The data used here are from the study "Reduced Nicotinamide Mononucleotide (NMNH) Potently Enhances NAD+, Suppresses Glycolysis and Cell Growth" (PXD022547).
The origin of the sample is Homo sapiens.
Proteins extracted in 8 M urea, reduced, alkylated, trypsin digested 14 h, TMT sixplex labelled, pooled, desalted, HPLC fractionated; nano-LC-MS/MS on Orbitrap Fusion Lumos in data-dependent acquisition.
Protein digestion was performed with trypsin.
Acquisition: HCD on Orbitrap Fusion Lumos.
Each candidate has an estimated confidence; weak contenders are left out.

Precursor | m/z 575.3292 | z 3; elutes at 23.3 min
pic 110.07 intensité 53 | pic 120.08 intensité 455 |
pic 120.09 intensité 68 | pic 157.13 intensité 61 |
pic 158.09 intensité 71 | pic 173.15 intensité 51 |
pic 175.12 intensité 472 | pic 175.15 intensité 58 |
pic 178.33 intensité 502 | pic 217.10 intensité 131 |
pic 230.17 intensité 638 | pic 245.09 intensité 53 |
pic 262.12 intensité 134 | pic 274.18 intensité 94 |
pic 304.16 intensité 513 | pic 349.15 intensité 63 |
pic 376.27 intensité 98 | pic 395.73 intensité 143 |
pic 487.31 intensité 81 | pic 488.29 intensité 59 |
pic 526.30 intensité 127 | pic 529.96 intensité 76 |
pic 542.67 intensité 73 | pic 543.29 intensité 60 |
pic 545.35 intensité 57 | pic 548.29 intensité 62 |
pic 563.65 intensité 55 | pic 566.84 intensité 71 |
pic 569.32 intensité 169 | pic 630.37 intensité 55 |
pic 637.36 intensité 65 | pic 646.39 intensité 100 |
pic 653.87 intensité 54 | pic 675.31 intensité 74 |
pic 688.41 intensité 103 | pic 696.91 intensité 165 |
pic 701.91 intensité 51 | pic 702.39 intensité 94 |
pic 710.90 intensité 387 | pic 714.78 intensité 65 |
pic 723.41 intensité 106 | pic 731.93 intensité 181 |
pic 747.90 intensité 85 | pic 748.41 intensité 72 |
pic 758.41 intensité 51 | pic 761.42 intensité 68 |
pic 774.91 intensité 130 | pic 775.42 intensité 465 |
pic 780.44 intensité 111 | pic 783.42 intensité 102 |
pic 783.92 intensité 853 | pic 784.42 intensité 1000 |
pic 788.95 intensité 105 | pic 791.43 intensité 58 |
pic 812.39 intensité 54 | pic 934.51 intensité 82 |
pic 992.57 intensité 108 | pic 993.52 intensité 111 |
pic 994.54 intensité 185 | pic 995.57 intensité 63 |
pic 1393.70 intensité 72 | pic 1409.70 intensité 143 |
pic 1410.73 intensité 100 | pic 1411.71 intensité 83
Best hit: FNSVK[TMT6plex]EK[TMT6plex]EER (confident)
Formula: C70[13C]8H128N18[15N]2O23; Error: -0.7 ppm; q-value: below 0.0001; Protein's organism: Homo sapiens; Observed mass: 1722.966 Da
Fragment matches: 120.08 imm F, 158.09 y1-17, 175.12 y1, 230.17 tag ion, 245.09 b2-17, 262.12 b2, 304.16 y2, 349.15 b3, 395.73 y4(2+), 488.29 y8(3+), 526.30 y9(3+), 569.32 p-18(3+), 630.37 y6-17(2+), 646.39 b7(2+), 688.41 y7(2+), 701.91 b8-18(2+), 702.39 b8-17(2+), 710.90 b8(2+), 723.41 y8-17(2+), 731.93 y8(2+), 780.44 y9-17(2+), 788.95 y9(2+), 934.51 b6